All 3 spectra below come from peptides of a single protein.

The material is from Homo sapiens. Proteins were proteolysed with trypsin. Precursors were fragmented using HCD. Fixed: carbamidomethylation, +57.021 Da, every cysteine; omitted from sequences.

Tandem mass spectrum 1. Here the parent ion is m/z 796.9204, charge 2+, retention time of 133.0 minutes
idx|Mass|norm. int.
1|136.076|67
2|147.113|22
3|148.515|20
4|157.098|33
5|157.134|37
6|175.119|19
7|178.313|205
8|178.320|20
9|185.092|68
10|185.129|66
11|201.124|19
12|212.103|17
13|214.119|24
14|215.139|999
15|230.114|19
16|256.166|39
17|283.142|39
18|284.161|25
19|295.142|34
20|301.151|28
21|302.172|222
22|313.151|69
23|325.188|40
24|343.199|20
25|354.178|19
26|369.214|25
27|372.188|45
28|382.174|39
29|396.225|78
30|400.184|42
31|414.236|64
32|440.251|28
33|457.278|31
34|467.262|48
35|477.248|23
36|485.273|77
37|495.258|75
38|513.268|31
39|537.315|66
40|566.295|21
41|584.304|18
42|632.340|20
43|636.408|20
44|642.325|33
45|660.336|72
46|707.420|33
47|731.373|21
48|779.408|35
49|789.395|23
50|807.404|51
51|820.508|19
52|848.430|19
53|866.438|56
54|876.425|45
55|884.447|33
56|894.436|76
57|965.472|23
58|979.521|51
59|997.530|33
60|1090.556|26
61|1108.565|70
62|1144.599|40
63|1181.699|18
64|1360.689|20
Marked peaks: 215.139 [y2] | 302.172 [y3] | 1108.565 [y10] | 185.129 [b2] | 256.166 [b3] | 343.199 [b4] | 414.236 [b5] | 485.273 [b6] | 884.447 [b10] | 997.530 [b11] | 1144.599 [b12] | 284.161 [y3-H2O] | 1090.556 [y10-H2O] | 325.188 [b4-H2O] | 396.225 [b5-H2O] | 467.262 [b6-H2O] | 779.408 [b9-H2O] | 866.438 [b10-H2O] | 979.521 [b11-H2O] | 1360.689 [b14-H2O] | 157.134 [a2] | 457.278 [a6] | 157.098 [PS-CO internal] | 185.092 [PS internal] | 201.124 [SI internal] | 212.103 [ASA-H2O internal] | 230.114 [ASA internal] | 295.142 [PSQ-H2O internal] | 301.151 [ASAA internal] | 313.151 [PSQ internal] | 382.174 [FFS internal] | 400.184 [PSQS internal] | 495.258 [SIFF internal] | 513.268 [PSQSI internal] | 660.336 [PSQSIF internal]
Top hit: ALASAAPSQSIFFSPV
Reliability: 99%

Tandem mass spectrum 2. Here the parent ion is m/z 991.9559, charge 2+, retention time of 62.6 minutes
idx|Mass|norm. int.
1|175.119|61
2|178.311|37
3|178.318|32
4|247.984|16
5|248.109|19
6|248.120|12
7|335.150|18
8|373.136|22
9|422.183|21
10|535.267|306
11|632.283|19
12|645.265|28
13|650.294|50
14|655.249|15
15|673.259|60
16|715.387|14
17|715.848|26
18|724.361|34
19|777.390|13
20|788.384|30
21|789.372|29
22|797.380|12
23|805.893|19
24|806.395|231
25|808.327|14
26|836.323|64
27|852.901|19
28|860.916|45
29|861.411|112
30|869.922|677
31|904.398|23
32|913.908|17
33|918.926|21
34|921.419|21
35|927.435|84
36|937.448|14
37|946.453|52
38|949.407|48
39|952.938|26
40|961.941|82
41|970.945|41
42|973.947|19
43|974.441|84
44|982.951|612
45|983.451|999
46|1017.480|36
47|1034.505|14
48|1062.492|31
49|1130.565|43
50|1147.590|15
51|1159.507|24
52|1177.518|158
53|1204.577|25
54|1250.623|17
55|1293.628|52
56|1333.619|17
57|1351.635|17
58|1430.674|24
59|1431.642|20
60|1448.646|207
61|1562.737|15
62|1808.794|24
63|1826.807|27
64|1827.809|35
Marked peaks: 175.119 [y1] | 335.150 [y2] | 422.183 [y3] | 535.267 [y4] | 650.294 [y5] | 806.395 [y6] | 921.419 [y7] | 1034.505 [y8] | 1147.590 [y9] | 724.361 [y11^2] | 805.893 [y12^2] | 869.922 [y13^2] | 927.435 [y14^2] | 373.136 [b3] | 673.259 [b5] | 836.323 [b6] | 949.407 [b7] | 1062.492 [b8] | 1177.518 [b9] | 1333.619 [b10] | 1448.646 [b11] | 1808.794 [b14] | 632.283 [y5-H2O] | 788.384 [y6-H2O] | 789.372 [y6-NH3] | 904.398 [y7-NH3] | 1017.480 [y8-NH3] | 1130.565 [y9-NH3] | 1293.628 [y10-NH3] | 715.848 [y11-NH3^2] | 797.380 [y12-NH3^2] | 860.916 [y13-H2O^2] | 861.411 [y13-NH3^2] | 918.926 [y14-NH3^2] | 655.249 [b5-H2O] | 1159.507 [b9-H2O] | 645.265 [a5] | 808.327 [a6] | 982.951 [prec-H2O^2] | 983.451 [prec-NH3^2]
Top hit: EDQYHYLLDRN(deam)LSCR
Reliability: 99%

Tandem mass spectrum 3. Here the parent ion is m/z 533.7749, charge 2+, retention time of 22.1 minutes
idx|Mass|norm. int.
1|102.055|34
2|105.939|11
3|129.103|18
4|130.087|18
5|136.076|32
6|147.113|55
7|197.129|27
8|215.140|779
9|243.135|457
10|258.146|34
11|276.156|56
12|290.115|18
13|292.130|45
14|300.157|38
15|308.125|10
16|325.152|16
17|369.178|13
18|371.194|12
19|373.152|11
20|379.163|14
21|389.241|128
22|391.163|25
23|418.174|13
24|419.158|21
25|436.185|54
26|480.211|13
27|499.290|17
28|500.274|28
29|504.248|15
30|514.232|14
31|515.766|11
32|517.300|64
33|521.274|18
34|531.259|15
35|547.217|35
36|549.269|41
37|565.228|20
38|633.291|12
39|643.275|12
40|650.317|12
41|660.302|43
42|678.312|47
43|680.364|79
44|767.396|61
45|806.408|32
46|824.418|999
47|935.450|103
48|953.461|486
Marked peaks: 147.113 [y1] | 276.156 [y2] | 389.241 [y3] | 517.300 [y4] | 680.364 [y5] | 767.396 [y6] | 824.418 [y7] | 953.461 [y8] | 243.135 [b2] | 300.157 [b3] | 678.312 [b6] | 129.103 [y1-H2O] | 130.087 [y1-NH3] | 258.146 [y2-H2O] | 499.290 [y4-H2O] | 500.274 [y4-NH3] | 806.408 [y7-H2O] | 935.450 [y8-H2O] | 369.178 [b4-H2O] | 660.302 [b6-H2O] | 215.140 [a2] | 650.317 [a6] | 290.115 [GSY-H2O internal] | 292.130 [YQ internal] | 308.125 [GSY internal] | 371.194 [QLE internal] | 379.163 [SYQ internal] | 436.185 [GSYQ internal] | 102.055 [E immonium] | 136.076 [Y immonium]
Top hit: IEGSYQLEK
Reliability: 99%

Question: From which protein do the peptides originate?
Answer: Plasma serine protease inhibitor (SERPINA5, P05154).

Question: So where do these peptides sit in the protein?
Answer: ALASAAPSQSIFFSPV (55-70), EDQYHYLLDRNLSCR (239-253), IEGSYQLEK (308-316).

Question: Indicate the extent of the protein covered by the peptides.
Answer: Covered: 40 of 406 residues = 10%.